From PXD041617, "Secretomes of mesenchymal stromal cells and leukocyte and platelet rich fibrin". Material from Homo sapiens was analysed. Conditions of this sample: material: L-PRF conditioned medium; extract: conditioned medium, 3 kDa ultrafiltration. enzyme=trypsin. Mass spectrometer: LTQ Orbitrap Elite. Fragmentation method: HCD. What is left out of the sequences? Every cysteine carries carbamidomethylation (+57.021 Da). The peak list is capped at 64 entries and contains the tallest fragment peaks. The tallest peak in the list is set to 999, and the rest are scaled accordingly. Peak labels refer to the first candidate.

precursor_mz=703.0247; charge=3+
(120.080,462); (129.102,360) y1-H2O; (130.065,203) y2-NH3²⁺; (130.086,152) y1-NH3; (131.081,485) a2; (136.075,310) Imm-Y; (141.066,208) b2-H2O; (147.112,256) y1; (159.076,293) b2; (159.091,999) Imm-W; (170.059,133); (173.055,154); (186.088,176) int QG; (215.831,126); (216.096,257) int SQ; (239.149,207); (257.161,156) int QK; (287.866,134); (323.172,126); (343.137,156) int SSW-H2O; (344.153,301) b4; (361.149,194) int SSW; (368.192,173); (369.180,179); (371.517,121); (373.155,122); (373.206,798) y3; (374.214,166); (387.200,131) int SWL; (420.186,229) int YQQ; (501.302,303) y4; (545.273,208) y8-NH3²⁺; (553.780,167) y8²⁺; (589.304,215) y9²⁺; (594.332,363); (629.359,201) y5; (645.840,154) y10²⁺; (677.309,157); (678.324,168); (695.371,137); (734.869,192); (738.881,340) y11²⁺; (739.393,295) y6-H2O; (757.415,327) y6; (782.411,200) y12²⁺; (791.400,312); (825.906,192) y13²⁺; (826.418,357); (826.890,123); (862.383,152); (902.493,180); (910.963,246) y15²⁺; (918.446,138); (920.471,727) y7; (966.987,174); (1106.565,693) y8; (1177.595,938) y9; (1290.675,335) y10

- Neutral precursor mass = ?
  Neutral mass: 2106.052 Da; formula: (m/z − 1.00728) × 3.

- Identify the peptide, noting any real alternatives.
    ASQGISSWLAWYQQKPEK: 0.99

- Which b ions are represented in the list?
  b2 and b4.

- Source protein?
  Immunoglobulin kappa variable 1D-16 (IGKV1D-16, P01601), residues 47 to 64.

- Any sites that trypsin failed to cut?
  No missed cleavages.

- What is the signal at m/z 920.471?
  The annotation at m/z 920.471 is y7, which stands for the last 7 residues (YQQKPEK), charge 1+.